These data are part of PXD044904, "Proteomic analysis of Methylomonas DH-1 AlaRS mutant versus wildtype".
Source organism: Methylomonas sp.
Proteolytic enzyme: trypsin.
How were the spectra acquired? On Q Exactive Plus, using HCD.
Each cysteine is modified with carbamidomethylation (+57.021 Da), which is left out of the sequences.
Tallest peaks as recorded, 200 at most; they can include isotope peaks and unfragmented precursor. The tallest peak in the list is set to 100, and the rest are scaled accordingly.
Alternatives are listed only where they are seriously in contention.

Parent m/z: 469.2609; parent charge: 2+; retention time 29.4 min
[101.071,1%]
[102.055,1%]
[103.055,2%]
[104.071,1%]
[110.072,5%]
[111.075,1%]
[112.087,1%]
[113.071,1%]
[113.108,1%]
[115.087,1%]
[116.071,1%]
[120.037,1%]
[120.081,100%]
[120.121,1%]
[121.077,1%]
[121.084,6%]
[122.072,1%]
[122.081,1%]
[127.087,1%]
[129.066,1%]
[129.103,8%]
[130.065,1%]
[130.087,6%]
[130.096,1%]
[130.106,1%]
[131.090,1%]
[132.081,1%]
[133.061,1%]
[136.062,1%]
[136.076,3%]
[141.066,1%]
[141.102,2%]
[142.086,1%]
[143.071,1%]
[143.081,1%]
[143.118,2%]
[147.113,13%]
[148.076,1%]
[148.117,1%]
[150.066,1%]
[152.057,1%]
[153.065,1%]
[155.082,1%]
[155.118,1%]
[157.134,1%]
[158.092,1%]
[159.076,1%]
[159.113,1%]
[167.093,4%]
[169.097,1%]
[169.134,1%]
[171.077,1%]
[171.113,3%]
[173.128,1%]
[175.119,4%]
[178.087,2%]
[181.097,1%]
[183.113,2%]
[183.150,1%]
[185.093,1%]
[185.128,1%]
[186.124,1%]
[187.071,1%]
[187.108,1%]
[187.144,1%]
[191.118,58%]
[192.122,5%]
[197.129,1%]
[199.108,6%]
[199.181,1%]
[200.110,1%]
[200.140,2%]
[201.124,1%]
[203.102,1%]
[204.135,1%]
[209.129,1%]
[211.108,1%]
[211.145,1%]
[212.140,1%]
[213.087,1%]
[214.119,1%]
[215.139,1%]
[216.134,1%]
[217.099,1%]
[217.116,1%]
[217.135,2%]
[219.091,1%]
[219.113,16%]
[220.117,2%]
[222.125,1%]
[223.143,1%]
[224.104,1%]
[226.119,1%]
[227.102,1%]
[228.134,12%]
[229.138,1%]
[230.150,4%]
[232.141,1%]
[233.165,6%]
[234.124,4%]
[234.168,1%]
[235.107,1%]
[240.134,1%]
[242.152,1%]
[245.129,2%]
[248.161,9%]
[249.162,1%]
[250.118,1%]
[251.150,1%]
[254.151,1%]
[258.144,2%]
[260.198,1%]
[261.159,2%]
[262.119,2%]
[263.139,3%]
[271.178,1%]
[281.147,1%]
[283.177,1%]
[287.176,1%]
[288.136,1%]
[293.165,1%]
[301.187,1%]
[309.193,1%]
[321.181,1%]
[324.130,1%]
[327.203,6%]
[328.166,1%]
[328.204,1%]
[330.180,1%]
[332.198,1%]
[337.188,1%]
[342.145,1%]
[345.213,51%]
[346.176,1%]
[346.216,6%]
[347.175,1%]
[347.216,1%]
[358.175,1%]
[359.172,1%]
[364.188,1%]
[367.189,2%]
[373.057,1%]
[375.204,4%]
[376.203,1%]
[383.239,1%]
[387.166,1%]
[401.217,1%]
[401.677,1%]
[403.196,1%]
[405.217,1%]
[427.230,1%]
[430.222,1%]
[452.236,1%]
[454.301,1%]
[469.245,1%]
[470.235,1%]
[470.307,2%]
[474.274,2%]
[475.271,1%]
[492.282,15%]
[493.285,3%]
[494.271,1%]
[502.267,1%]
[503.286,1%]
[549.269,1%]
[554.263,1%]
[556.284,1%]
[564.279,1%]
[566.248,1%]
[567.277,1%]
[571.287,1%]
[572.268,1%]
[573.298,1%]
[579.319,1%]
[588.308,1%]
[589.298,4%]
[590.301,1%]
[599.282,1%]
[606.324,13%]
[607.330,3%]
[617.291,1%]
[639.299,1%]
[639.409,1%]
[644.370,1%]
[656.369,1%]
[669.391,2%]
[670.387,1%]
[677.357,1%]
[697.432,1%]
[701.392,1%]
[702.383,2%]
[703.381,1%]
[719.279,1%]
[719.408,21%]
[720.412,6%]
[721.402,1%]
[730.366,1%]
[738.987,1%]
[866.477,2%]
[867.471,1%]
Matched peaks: 147.113 y1 +K; 248.161 y2 +T; 345.213 y3 +P; 492.282 y4 +F; 606.324 y5 +N; 719.408 y6 +L; 866.477 y7 +F; 219.113 b2 +AF; 332.198 b3 +L; 129.103 y1-H2O; 130.087 y1-NH3; 230.150 y2-H2O; 327.203 y3-H2O; 474.274 y4-H2O; 588.308 y5-H2O; 589.298 y5-NH3; 701.392 y6-H2O; 702.383 y6-NH3; 191.118 a2; 171.113 PT-CO internal; 181.097 PT-H2O internal; 199.108 PT internal; 200.140 LN-CO internal; 217.135 FP-CO internal; 228.134 LN internal; 233.165 FL-CO internal; 234.124 NF-CO internal; 245.129 FP internal; 261.159 FL internal; 262.119 NF internal; 328.166 FPT-H2O internal; 346.176 FPT internal; 359.172 NFP internal; 375.204 FLN internal; 120.081 imm F; 121.084 imm F isotope; 131.090 y1-NH3 isotope; 148.117 y1 isotope; 192.122 a2 isotope; 200.110 PT internal isotope; 220.117 b2 isotope; 229.138 LN internal isotope; 234.168 FL-CO internal isotope; 249.162 y2 isotope; 328.204 y3-H2O isotope; 346.216 y3 isotope; 347.216 y3 2nd isotope; 376.203 FLN internal isotope; 493.285 y4 isotope; 590.301 y5-NH3 isotope; 607.330 y5 isotope; 703.381 y6-NH3 isotope; 720.412 y6 isotope
Peptide call: AFLNFPTK
Assignment confidence: high, 99%
Also possible: n/a
Chemical formula: C46H68N10O11 | Monoisotopic mass: 936.5069 Da | Precursor error: +0.4 ppm | Intensity explained: 77% | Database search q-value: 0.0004 | Measured neutral mass: 936.507 Da | Residues the ladder does not order: none